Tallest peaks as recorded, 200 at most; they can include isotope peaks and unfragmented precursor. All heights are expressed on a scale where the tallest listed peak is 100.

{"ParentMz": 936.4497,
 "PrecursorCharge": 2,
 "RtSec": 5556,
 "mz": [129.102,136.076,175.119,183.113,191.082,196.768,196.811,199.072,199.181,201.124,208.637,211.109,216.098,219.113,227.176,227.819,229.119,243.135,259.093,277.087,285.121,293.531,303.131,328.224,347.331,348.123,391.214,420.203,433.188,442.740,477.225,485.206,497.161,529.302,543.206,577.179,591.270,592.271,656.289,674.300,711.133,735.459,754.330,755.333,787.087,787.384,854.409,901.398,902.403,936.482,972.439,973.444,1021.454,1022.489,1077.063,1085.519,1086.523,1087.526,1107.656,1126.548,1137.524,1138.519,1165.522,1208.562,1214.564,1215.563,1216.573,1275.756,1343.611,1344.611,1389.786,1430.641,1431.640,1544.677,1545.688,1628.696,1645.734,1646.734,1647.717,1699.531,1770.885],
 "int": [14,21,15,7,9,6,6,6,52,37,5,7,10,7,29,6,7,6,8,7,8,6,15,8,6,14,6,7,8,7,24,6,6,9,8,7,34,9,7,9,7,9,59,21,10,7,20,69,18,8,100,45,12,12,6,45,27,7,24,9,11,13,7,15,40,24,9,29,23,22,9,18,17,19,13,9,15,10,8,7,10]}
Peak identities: 136.076 is Imm-Y; 175.119 is y1; 199.181 is a2; 216.098 is int(TN); 219.113 is int(AF); 227.176 is b2; 243.135 is int(EI); 259.093 is int(EE); 285.121 is int(TNS-H2O); 303.131 is int(TNS); 328.224 is b3; 420.203 is y3; 477.225 is y4; 529.302 is b5; 591.270 is y5; 592.271 is y5 isotope; 754.330 is y6; 755.333 is y6 isotope; 787.384 is b7; 901.398 is y7; 902.403 is y7 isotope; 972.439 is y8; 973.444 is y8 isotope; 1085.519 is y9; 1086.523 is y9 isotope; 1087.526 is y9 2nd isotope; 1214.564 is y10; 1215.563 is y10 isotope; 1216.573 is y10 2nd isotope; 1343.611 is y11; 1344.611 is y11 isotope; 1430.641 is y12; 1431.640 is y12 isotope; 1544.677 is y13; 1545.688 is y13 isotope; 1628.696 is y14-NH3; 1645.734 is y14; 1646.734 is y14 isotope
Sequence: LITNSEEIAFYNGNMR
Assignment confidence: 0.99
Elemental formula: C81H126N22O27S
Mass error: -1.9 ppm
Bonds covered: 13 of 15
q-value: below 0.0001
Protein match: ATP-binding cassette sub-family D member 3 (abcd3a, A0A8C4HLA8)
Position in protein: 272-287
Neutral mass: 1870.885 Da
Order not fixed by the main ion series: N14-M15

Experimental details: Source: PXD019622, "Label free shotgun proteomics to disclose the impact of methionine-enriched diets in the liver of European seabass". The sample originates from Dicentrarchus labrax. Digestion: trypsin. Instrument: Q Exactive.